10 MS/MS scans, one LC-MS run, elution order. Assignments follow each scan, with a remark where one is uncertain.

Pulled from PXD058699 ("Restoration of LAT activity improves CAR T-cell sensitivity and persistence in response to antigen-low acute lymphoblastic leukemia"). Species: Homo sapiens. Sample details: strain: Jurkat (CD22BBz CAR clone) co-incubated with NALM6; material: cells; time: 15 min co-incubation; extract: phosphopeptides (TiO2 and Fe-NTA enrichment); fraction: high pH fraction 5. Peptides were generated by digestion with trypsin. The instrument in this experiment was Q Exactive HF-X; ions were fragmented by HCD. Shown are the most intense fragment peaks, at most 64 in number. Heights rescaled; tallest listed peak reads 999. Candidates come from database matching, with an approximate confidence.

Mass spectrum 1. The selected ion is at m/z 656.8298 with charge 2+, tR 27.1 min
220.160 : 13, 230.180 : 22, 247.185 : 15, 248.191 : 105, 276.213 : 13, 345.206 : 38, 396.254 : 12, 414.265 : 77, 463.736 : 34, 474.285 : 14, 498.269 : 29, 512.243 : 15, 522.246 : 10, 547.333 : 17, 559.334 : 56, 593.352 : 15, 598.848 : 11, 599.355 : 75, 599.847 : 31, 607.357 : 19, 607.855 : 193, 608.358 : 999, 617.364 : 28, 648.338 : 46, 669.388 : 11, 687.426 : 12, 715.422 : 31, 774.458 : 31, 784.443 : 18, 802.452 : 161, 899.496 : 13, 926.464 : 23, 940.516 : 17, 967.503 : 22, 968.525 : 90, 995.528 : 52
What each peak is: 248.191: y2 +PK(+4), 474.285: y4 +PE, 220.160: b2 +SK(+4), 230.180: y2-H2O, 995.528: y9-H3PO4, 498.269: y9-H3PO4++, 967.503: b9-H3PO4
Proposed sequence: SK(+4)PS(ph)FHAPEPK(+4)
Certainty: low, 60%
Next best: another sequence or form [low, 40%]

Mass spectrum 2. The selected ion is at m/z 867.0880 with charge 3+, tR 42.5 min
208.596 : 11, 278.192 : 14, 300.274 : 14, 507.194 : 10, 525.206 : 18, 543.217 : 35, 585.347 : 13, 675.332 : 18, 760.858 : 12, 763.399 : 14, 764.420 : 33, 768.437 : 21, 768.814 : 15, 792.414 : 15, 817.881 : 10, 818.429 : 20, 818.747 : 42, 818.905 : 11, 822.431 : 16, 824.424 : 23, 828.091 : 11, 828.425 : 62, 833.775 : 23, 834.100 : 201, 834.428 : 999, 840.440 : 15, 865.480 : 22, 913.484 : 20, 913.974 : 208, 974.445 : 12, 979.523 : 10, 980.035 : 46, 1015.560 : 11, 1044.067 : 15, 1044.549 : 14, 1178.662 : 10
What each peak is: 768.437: y7, 865.480: y8 +P, 585.347: y11++ +AAR(+6), 764.420: y15++, 913.974: y18++ +PSD, 980.035: y19++ +K(+4), 1015.560: y20++ +A, 1044.067: y21++ +G, 543.217: b8-H3PO4, 675.332: b9-H3PO4, 974.445: b12-H3PO4, 818.905: b19-H3PO4++, 834.428: prec-H3PO4+++
Proposed sequence: GSS(ph)GGSGAK(+4)PSDAASEAAR(+6)PATSTLNR(+6)
Certainty: very low, 35%
Next best: GS(ph)SGGSGAK(+4)PSDAASEAAR(+6)PATSTLNR(+6) [very low, 35%]; GSSGGS(ph)GAK(+4)PSDAASEAAR(+6)PATSTLNR(+6) [very low, 20%]

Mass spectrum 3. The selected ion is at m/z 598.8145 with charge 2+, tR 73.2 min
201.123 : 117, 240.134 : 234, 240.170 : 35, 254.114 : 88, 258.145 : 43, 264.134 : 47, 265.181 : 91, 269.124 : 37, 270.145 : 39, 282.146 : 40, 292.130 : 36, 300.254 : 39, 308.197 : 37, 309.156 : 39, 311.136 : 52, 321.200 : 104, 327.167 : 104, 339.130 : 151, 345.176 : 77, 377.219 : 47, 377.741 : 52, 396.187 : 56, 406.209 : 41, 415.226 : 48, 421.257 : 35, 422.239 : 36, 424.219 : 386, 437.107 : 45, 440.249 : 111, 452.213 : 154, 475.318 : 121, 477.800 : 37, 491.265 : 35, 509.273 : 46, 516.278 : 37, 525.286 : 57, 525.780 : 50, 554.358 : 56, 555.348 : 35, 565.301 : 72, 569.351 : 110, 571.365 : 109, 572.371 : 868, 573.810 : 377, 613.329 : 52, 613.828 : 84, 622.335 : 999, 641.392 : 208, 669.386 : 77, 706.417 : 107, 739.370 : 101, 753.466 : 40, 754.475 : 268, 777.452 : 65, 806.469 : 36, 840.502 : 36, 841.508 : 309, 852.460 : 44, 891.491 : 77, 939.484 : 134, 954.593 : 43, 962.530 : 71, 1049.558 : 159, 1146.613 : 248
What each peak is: 265.181: y2 +NK(+4), 475.318: y4 +PL, 572.371: y5 +P, 739.370: y6 +S(ph), 852.460: y7 +L, 939.484: y8 +S, 258.145: b3 +GSL, 345.176: b4 +S, 555.348: y5-NH3, 641.392: y6-H3PO4, 321.200: y6-H3PO4++, 754.475: y7-H3PO4, 377.741: y7-H3PO4++, 841.508: y8-H3PO4, 421.257: y8-H3PO4++, 954.593: y9-H3PO4, 477.800: y9-H3PO4++, 240.134: b3-H2O, 327.167: b4-H2O, 440.249: b5-H2O, 308.197: int(PPL), 422.239: int(PPLN)
Proposed sequence: GSLSLS(ph)PPLNK(+4)
Certainty: very high, 99%

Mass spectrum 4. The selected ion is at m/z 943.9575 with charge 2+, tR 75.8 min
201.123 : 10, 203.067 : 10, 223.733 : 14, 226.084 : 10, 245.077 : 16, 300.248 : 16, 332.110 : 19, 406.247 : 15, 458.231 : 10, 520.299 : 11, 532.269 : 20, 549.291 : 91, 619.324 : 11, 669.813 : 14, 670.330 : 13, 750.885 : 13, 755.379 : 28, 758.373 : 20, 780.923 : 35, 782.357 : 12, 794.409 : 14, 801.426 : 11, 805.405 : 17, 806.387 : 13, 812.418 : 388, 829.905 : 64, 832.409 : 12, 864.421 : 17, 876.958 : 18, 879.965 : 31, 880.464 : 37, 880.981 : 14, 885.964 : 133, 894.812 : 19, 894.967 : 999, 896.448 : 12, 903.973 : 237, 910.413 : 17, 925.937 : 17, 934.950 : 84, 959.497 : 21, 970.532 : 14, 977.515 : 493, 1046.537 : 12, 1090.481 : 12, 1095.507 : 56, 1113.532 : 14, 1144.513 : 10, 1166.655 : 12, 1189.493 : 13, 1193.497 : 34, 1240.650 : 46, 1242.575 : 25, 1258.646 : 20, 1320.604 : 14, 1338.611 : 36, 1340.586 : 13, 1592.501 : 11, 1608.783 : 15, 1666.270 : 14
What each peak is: 670.330: y5, 880.464: y7 +PL, 977.515: y8 +P, 1144.513: y9 +S(ph), 1338.611: y11 +PP, 669.813: y11++, 750.885: y12++ +R(+6), 829.905: y14++ +SA, 549.291: b5, 910.413: b8 +PPS(ph), 959.497: y8-H2O, 1046.537: y9-H3PO4, 1240.650: y11-H3PO4, 1320.604: y11-H2O, 780.923: y14-H3PO4++, 532.269: b5-NH3, 812.418: b8-H3PO4, 1608.783: b15-H3PO4, 894.967: prec-H3PO4++, 934.950: prec-H2O++, 201.123: int(LS)
Proposed sequence: MPSAR(+6)PPS(ph)PPLSSWER(+6)
Certainty: very high, 99%

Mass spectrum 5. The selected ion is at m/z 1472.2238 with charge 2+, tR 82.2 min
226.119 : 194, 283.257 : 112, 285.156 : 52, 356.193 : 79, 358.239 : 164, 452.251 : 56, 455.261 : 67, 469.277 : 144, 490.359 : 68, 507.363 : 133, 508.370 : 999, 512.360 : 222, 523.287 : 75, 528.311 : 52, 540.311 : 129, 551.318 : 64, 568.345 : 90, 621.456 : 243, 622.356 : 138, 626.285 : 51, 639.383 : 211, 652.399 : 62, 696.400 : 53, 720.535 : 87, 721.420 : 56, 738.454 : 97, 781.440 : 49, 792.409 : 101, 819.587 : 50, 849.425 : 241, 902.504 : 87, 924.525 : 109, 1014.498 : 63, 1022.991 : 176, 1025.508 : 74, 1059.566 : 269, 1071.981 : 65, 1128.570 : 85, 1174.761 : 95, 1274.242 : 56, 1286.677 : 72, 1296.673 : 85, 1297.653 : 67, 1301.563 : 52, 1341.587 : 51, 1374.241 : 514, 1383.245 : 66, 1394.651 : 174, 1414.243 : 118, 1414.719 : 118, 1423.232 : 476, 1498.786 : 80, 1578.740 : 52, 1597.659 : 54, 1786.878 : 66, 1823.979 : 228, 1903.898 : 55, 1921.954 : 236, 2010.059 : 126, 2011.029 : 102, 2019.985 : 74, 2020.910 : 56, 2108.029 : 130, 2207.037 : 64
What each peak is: 792.409: y7, 849.425: y8 +G, 1059.566: y10 +PI, 1394.651: y13 +PAS(ph), 455.261: b5, 568.345: b6 +L, 639.383: b7 +A, 738.454: b8 +V, 924.525: b10 +GE, 1128.570: y11-H3PO4, 1296.673: y13-H3PO4, 1921.954: y19-H3PO4, 2108.029: y21-H3PO4, 551.318: b6-NH3, 622.356: b7-NH3, 721.420: b8-NH3, 1423.232: prec-H3PO4++, 285.156: int(AVN), 356.193: int(AVNA), 523.287: int(PIGGPT), 626.285: int(PGTAS(ph)K(+4))
Proposed sequence: VAVNALAVGEPGTAS(ph)K(+4)PAS(ph)PIGGPTQEEK(+4)
Certainty: low, 60%
Next best: VAVNALAVGEPGT(ph)ASK(+4)PAS(ph)PIGGPTQEEK(+4) [very low, 30%]

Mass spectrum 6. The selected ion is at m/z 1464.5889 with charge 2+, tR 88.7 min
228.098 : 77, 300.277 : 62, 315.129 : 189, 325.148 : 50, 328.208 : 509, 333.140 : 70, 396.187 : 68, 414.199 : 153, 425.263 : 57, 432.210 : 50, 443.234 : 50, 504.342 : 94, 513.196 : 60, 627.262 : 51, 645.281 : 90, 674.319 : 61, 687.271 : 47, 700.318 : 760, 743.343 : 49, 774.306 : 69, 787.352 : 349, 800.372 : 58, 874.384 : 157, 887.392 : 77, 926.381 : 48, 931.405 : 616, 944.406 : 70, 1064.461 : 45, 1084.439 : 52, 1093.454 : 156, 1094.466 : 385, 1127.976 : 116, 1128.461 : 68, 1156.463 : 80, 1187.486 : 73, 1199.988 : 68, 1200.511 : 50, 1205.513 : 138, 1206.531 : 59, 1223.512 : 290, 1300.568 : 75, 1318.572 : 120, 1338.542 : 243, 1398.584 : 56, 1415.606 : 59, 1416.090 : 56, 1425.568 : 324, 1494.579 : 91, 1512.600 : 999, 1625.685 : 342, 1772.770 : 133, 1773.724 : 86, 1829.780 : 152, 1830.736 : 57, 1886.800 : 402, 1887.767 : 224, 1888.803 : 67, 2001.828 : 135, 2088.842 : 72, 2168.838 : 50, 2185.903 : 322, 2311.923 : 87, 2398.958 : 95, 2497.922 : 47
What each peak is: 328.208: y2 +FR(+6), 443.234: y3 +D, 700.318: y5 +PC(cam), 787.352: y6 +S, 874.384: y7 +S, 931.405: y8 +G, 1094.466: y9 +Y, 1223.512: y10 +E, 1338.542: y11 +D, 1425.568: y12 +S, 1512.600: y13 +S, 1625.685: y14 +I, 1772.770: y15 +F, 1829.780: y16 +G, 1886.800: y17 +G, 2001.828: y18 +D, 2088.842: y19 +S, 2185.903: y20 +P, 1093.454: y20++, 333.140: b4, 432.210: b5 +V, 1494.579: y13-H2O, 1127.976: y21-H3PO4++, 1199.988: y23-H3PO4++, 228.098: b3-H2O, 315.129: b4-H2O, 414.199: b5-H2O, 645.281: b8-H3PO4, 944.406: b11-H3PO4, 1205.513: b14-H3PO4, 1415.606: prec-H3PO4++
Proposed sequence: SSASVSGS(ph)PSDGGFISSDEYGSSPC(cam)DFR(+6)
Certainty: high, 95%
Next best: SSASVS(ph)GSPSDGGFISSDEYGSSPC(cam)DFR(+6) [very low, 5%]

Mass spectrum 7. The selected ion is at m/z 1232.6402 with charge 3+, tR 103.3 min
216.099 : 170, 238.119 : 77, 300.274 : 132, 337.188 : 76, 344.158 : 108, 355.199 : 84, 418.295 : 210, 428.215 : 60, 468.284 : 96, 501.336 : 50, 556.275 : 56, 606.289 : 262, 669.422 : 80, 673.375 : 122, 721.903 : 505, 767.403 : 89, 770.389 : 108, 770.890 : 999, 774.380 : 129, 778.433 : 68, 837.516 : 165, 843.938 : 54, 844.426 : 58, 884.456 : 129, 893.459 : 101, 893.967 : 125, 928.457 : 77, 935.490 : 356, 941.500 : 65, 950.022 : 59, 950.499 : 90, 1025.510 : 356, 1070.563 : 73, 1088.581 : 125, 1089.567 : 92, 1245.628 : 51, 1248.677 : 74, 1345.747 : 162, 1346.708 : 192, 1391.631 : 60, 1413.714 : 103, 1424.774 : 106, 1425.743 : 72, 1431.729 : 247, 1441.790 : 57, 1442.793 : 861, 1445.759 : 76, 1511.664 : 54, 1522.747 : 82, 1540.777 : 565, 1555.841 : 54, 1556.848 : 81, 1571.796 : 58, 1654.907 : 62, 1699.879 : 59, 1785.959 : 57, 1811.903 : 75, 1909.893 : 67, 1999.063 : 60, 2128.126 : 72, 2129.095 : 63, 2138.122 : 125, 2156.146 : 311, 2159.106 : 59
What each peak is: 418.295: y4, 767.403: y7 +PAT(ph), 935.490: y9 +PA, 1540.777: y15, 770.890: y15++, 216.099: b2 +SQ, 344.158: b3 +Q, 1245.628: b12, 1431.729: b14 +SV, 893.459: b18++, 2156.146: b22, 501.336: y5-H3PO4, 669.422: y7-H3PO4, 837.516: y9-H3PO4, 1345.747: y14-H3PO4, 673.375: y14-H3PO4++, 1442.793: y15-H3PO4, 721.903: y15-H3PO4++, 1413.714: b14-H2O, 884.456: b18-H2O++, 941.500: b19-NH3++, 2138.122: b22-H2O, 337.188: int(PAPA), 355.199: int(SVPA), 468.284: int(PASVI), 606.289: int(PPPAQD), 893.967: b18++ 13C
Proposed sequence: SQQPLSAEGPHLSVPASVIVSAPPPAQDPAPAT(ph)PVAK(+4)
Certainty: high, 90%

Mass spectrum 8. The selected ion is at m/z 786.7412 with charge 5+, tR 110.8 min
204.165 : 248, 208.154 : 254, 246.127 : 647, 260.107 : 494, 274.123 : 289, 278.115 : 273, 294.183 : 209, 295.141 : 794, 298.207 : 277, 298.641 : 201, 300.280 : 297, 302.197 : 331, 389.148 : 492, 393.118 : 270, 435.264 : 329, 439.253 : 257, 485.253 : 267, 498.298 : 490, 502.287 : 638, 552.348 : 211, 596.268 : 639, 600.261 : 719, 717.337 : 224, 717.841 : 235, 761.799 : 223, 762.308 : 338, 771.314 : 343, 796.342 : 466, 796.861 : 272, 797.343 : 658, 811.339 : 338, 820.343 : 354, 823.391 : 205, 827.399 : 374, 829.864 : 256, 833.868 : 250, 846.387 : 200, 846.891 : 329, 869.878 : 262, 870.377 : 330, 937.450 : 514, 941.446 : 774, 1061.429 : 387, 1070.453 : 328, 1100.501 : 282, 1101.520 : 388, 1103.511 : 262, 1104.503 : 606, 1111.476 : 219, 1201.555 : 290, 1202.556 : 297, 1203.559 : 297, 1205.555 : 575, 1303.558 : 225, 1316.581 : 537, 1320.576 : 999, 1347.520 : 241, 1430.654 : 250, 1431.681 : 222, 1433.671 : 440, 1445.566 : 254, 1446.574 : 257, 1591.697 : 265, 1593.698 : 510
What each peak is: none made
Proposed sequence: unknown

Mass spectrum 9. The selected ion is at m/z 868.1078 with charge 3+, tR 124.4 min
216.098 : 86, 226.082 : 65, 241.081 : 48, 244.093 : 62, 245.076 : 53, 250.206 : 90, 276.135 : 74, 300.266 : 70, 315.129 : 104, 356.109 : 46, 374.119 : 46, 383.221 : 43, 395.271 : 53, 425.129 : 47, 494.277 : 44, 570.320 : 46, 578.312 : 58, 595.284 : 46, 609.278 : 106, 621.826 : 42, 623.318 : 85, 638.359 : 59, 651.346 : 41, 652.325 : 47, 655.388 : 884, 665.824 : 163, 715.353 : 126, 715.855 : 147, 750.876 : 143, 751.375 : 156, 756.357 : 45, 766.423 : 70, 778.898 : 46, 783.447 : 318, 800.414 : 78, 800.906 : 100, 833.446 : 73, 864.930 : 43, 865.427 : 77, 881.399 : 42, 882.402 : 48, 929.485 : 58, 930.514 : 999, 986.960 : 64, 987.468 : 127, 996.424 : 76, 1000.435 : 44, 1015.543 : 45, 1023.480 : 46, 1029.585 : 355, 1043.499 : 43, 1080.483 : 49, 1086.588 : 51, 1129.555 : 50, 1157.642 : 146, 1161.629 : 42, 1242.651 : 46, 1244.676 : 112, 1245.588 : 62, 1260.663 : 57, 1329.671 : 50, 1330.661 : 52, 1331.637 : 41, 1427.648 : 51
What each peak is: 395.271: y3 +TLR(+6), 655.388: y5 +PY, 783.447: y6 +Q, 930.514: y7 +F, 1029.585: y8 +V, 1157.642: y9 +Q, 1244.676: y10 +S, 1043.499: b10, 766.423: y6-NH3, 383.221: y6-H2O++, 570.320: y9-H2O++, 244.093: b3-H3PO4, 315.129: b4-H3PO4, 1260.663: b13-H3PO4, 1427.648: b14-H2O, 216.098: int(SQ), 276.135: int(FQ)
Proposed sequence: S(ph)SSAPLIHGLSDLSQVFQPYTLR(+6)
Certainty: very low, 35%
Next best: SSS(ph)APLIHGLSDLSQVFQPYTLR(+6) [very low, 30%]; SS(ph)SAPLIHGLSDLSQVFQPYTLR(+6) [very low, 20%]; SSSAPLIHGLS(ph)DLSQVFQPYTLR(+6) [very low, 10%]

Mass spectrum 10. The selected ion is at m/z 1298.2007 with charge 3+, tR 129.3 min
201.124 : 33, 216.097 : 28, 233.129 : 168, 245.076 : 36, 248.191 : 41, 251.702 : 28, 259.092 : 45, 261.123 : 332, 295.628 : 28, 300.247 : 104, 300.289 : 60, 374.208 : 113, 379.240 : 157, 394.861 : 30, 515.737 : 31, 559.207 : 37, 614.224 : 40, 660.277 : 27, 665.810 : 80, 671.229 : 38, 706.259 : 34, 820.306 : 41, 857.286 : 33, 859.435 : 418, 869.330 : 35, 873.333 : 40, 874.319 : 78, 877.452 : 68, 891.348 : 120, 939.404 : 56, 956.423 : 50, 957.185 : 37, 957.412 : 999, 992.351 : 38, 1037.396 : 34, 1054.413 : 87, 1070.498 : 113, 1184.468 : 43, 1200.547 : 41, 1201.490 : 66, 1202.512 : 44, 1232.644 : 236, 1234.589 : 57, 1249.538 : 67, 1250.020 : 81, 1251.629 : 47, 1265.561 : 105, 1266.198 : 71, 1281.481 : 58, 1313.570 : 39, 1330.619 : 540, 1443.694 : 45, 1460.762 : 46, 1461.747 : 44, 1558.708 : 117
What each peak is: 379.240: y3 +PTR(+6), 660.277: y5 +NS(ph), 957.412: y8 +PAE, 1070.498: y9 +I, 1330.619: y11 +PY, 665.810: y11++, 1443.694: y12 +L, 1558.708: y13 +D, 706.259: b6, 820.306: b7 +N, 891.348: b8 +A, 1054.413: b9 +Y, 1201.490: b10 +F, 859.435: y8-H3PO4, 939.404: y8-H2O, 1232.644: y11-H3PO4, 1313.570: y11-NH3, 1460.762: y13-H3PO4, 559.207: b5-H2O, 873.333: b8-H2O, 874.319: b8-NH3, 1037.396: b9-NH3, 1184.468: b10-NH3, 1265.561: prec-H3PO4+++, 233.129: int(PY-CO), 245.076: int(DE), 259.092: int(EE), 261.123: int(PY), 374.208: int(LPY)
Proposed sequence: ANFDEENAYFEDEEEDSSNVDLPYIPAENS(ph)PTR(+6)
Certainty: high, 90%